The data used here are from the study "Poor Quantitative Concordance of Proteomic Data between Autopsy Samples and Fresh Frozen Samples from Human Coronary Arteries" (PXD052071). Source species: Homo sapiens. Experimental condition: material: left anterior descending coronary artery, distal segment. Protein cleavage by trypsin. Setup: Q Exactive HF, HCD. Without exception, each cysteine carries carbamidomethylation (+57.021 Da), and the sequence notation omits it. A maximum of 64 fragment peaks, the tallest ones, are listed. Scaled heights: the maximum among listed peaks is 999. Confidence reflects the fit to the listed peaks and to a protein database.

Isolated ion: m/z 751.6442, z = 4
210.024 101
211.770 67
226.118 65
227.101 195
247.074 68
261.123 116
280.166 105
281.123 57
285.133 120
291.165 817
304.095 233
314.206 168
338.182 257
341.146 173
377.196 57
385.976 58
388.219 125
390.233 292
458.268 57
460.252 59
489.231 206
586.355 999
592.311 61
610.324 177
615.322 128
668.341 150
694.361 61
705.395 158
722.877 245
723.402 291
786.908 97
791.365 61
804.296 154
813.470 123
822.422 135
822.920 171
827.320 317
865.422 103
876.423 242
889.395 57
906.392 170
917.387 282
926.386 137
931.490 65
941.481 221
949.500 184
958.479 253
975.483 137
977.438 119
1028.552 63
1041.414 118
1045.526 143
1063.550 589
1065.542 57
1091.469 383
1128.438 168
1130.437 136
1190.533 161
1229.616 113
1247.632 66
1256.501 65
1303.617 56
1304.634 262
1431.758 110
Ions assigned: 460.252 [y4]; 615.322 [y12(2+)]; 694.361 [y14(2+)]; 722.877 [y15(2+)]; 786.908 [y16(2+)]; 822.422 [y17(2+)]; 341.146 [b4]; 610.324 [b6]; 723.402 [b7]; 949.500 [b9]; 1063.550 [b10]; 1247.632 [b12]; 1431.758 [b14]; 941.481 [y9-NH3]; 592.311 [b6-H2O]; 705.395 [b7-H2O]; 931.490 [b9-H2O]; 1045.526 [b10-H2O]; 1229.616 [b12-H2O]; 958.479 [b20-NH3(2+)]; 822.920 [y17(2+) isotope]
Top candidate: EGGPLRLPENPSLAQGSAGTLPASSRPTSR
Estimated probability: 0.90
Modified residues: none | Formula: C126H211N41O44 | Calculated monoisotopic mass: 3002.5534 Da | Mass error: -1.9 ppm | Backbone bonds with an ion: 12 of 29 | Protein match: Multiple epidermal growth factor-like domains protein 6 (MEGF6, O75095) | Taxon: Homo sapiens | Measured neutral mass: 3002.548 Da | Order not fixed by the main ion series: E1-P4, L5-R6, P8-E9, P11-S12, S17-A18, G19-R26, P27-R30